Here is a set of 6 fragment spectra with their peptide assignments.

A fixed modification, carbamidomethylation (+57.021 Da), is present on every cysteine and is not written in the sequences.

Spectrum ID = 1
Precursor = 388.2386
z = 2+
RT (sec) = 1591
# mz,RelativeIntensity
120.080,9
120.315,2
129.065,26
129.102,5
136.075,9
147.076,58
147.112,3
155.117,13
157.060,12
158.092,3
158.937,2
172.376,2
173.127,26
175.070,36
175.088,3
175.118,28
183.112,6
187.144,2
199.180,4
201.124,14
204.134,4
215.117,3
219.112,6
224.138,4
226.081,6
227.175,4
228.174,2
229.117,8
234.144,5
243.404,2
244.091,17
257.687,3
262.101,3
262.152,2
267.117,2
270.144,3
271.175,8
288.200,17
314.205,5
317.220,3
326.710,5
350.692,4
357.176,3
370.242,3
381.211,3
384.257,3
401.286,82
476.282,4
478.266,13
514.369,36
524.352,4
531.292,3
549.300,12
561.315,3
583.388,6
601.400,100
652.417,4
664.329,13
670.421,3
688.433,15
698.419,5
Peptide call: SSSILLR
Reliability: confident
Marked peaks: a2 = 147.076, b2-H2O = 157.060, y1-NH3 = 158.092, SI-CO internal = 173.127, b2 = 175.070, y1 = 175.118, SI-H2O internal = 183.112, IL-CO internal = 199.180, SI internal = 201.124, IL internal = 227.175, b3-H2O = 244.091, y4++ = 257.687, b3 = 262.101, y2-NH3 = 271.175, y2 = 288.200, SIL internal = 314.205, b4-H2O = 357.176, y3-NH3 = 384.257, y3 = 401.286, y4 = 514.369, y5-H2O = 583.388, y5 = 601.400, y6-H2O = 670.421, y6 = 688.433

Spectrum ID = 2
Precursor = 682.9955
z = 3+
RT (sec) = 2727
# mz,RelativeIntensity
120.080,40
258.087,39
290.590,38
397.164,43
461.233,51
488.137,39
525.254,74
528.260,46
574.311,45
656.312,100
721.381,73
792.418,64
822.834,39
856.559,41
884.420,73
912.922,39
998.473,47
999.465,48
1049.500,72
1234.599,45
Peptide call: HYNIQIDNPCAFLAQDK
Reliability: confident
Marked peaks: Imm-F = 120.080, PC internal = 258.087, b3-H2O = 397.164, y4 = 461.233, y9++ = 525.254, b4 = 528.260, y5 = 574.311, b5 = 656.312, y6 = 721.381, y7 = 792.418, b7 = 884.420, b8 = 998.473, y9 = 1049.500

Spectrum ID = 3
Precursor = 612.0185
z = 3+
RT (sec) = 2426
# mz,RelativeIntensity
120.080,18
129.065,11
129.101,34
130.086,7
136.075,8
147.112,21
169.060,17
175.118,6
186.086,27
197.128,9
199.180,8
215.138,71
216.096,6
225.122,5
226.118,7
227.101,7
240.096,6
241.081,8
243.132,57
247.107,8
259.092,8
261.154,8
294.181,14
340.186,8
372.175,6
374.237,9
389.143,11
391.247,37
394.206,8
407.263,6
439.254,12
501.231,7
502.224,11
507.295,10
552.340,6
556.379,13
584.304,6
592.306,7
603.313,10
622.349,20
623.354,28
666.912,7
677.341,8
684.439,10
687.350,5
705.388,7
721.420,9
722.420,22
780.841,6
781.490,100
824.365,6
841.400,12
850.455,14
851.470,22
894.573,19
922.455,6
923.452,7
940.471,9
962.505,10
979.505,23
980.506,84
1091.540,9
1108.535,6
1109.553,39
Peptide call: GQQSTPELVIPGAPAIKK
Reliability: probable
Marked peaks: y1-H2O = 129.101, y1-NH3 = 130.086, y1 = 147.112, b2-NH3 = 169.060, b2 = 186.086, PGA internal = 226.118, PEL internal = 340.186, y8++ = 391.247, PGAPA internal = 394.206, PELV internal = 439.254, b5 = 502.224, PELVI internal = 552.340, y5 = 556.379, y13++ = 666.912, y7 = 684.439, y8 = 781.490, b8-NH3 = 824.365, b8 = 841.400, y9 = 894.573, b9-H2O = 922.455, b9-NH3 = 923.452, b9 = 940.471

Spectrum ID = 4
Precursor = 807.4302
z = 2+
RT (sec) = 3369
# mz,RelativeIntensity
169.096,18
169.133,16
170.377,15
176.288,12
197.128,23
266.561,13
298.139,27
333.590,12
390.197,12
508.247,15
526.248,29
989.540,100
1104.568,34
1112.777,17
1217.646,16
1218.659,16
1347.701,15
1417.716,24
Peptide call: VPAELDPLNETIFR
Reliability: probable
Marked peaks: PA internal = 169.096, a2 = 169.133, b2 = 197.128, PAE internal = 298.139, PAELD internal = 526.248, y8 = 989.540, y9 = 1104.568, y10 = 1217.646, y10 isotope = 1218.659, y12 = 1417.716

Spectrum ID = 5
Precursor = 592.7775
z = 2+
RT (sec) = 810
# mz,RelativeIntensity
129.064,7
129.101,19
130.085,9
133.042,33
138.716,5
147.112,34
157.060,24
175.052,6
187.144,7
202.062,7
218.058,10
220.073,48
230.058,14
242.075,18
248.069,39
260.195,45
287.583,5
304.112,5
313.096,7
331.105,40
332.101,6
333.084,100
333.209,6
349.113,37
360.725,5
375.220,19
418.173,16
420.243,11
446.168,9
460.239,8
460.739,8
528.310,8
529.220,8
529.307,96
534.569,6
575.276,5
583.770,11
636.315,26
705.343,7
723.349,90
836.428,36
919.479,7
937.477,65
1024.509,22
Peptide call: CSTLSSESSVK
Reliability: confident
Marked peaks: y1-H2O = 129.101, y1-NH3 = 130.085, a1 = 133.042, y1 = 147.112, a2 = 220.073, b2-H2O = 230.058, b2 = 248.069, SSE internal = 304.112, b3-H2O = 331.105, y3 = 333.209, b3 = 349.113, y4 = 420.243, y9-H2O++ = 460.239, y9-H2O++ isotope = 460.739, p-H2O++ = 583.770, y6 = 636.315, y7-H2O = 705.343, y7 = 723.349, y8 = 836.428, y9-H2O = 919.479, y9 = 937.477, y10 = 1024.509

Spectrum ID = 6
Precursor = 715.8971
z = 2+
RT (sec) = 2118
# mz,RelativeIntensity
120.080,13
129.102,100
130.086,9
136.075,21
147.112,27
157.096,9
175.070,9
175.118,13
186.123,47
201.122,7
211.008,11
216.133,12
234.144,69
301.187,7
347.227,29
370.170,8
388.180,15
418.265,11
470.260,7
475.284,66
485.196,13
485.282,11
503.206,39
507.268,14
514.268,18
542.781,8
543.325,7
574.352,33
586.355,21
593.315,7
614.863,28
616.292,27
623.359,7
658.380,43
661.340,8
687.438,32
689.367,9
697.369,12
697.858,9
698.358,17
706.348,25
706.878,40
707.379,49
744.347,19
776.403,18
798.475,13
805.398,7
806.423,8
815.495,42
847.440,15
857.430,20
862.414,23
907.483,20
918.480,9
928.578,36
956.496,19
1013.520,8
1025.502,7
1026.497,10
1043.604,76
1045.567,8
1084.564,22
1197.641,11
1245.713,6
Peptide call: DSGKDIQLVGALSK
Reliability: confident
Marked peaks: y1-H2O = 129.102, y1-NH3 = 130.086, y1 = 147.112, VG internal = 157.096, a2 = 175.070, GK internal = 186.123, LS internal = 201.122, y2-H2O = 216.133, y2 = 234.144, y3 = 347.227, b4-H2O = 370.170, b4 = 388.180, y4 = 418.265, DIQL internal = 470.260, y5 = 475.284, b5-H2O = 485.196, b5 = 503.206, b10++ = 507.268, b11++ = 542.781, y6 = 574.352, y11++ = 586.355, y12++ = 614.863, b6 = 616.292, y13++ = 658.380, y7 = 687.438, p-NH3++ = 707.379, b7 = 744.347, y8-NH3 = 798.475, y8 = 815.495, b8 = 857.430, y9 = 928.578, b9 = 956.496, b10 = 1013.520, y10 = 1043.604, b11 = 1084.564, b12 = 1197.641

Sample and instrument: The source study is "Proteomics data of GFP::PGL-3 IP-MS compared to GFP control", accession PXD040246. The sample derives from Caenorhabditis elegans. Protein digestion was performed with trypsin. Spectra were acquired by HCD fragmentation; the instrument was Orbitrap Exploris 480.